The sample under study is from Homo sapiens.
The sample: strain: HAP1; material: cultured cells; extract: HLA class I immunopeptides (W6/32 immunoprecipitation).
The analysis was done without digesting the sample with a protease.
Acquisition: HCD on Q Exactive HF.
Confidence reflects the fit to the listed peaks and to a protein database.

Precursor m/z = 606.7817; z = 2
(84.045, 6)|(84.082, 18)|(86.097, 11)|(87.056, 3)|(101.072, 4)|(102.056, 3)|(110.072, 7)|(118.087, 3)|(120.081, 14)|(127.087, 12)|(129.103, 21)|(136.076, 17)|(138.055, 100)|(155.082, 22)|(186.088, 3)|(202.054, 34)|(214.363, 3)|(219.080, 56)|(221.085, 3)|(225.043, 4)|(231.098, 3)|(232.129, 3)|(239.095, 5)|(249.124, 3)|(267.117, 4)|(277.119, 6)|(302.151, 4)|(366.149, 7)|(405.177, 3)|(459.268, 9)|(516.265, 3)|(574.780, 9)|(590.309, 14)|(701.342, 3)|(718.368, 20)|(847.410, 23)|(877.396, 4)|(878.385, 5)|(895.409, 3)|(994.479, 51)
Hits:
  AM[Oxidation]FEQMRANV	high, 99%
Mods: oxidation on M2
Precursor error: +5.1 ppm
Source protein: Eukaryotic translation initiation factor 3 subunit K (EIF3K, Q9UBQ5)
Protein positions: 2-11
Taxon: Homo sapiens
Stretches of unproven order: A1-M2, R7-A8
Assignments:
(84.045, 6) imm. E-H2O|(84.082, 18) unassigned|(86.097, 11) unassigned|(87.056, 3) imm. N|(101.072, 4) imm. Q|(102.056, 3) imm. E|(110.072, 7) unassigned|(118.087, 3) y1|(120.081, 14) imm. F|(127.087, 12) unassigned|(129.103, 21) unassigned|(136.076, 17) unassigned|(138.055, 100) unassigned|(155.082, 22) b2-CH4SO|(186.088, 3) unassigned|(202.054, 34) unassigned|(214.363, 3) unassigned|(219.080, 56) b2|(221.085, 3) unassigned|(225.043, 4) unassigned|(231.098, 3) unassigned|(232.129, 3) y2|(239.095, 5) unassigned|(249.124, 3) unassigned|(267.117, 4) unassigned|(277.119, 6) unassigned|(302.151, 4) b3-CH4SO|(366.149, 7) b3|(405.177, 3) FEQ internal|(459.268, 9) y4|(516.265, 3) unassigned|(574.780, 9) p-CH4SO 2+|(590.309, 14) y5|(701.342, 3) y6-NH3|(718.368, 20) y6|(847.410, 23) y7|(877.396, 4) unassigned|(878.385, 5) unassigned|(895.409, 3) unassigned|(994.479, 51) y8